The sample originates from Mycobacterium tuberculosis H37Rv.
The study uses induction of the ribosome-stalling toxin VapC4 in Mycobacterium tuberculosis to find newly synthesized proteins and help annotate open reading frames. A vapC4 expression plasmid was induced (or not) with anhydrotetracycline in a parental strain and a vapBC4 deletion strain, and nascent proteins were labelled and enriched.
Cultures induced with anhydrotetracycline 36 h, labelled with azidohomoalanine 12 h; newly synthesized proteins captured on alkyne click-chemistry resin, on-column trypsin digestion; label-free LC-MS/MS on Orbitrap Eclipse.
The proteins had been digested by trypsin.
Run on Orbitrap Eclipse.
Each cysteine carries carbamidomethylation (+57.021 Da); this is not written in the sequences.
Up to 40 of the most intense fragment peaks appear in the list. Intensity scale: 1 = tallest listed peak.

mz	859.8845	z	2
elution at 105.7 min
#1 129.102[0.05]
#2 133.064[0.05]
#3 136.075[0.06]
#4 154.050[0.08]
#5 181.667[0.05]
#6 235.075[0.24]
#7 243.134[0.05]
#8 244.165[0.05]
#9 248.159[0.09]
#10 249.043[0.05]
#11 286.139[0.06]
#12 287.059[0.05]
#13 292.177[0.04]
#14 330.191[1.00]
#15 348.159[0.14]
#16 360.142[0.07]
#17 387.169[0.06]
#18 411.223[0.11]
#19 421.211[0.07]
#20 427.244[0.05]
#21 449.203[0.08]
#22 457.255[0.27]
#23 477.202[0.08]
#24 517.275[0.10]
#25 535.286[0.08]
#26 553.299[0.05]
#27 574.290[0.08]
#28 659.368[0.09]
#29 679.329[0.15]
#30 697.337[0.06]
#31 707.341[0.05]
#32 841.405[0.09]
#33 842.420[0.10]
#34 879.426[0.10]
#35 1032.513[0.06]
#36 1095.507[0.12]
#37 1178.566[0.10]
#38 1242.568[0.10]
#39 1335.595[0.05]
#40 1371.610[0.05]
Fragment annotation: y6 = 707.341, y8 +TA = 879.426, y10 +SE = 1095.507, y11 +F = 1242.568, y12 +E = 1371.610, b2 +SM[Oxidation] = 235.075, b3 +L = 348.159, b4 +E = 477.202, y1-H2O = 129.102, y11-CH4SO = 1178.566, a4 = 449.203, DAV internal = 286.139
Best candidate: SM[Oxidation]LEFSETAM[Oxidation]QDAVK
Match probability: 90%
Alternatives: none in contention
Modifications: oxidation on M2 and oxidation on M10 | Monoisotopic mass: 1717.7539 Da | Error: +0.3 ppm | Protein match: Cysteine--tRNA ligase (cysS, P9WFW1) | Order not shown by the fragments: S1-M2, S6-E7, T8-A9, M10-K15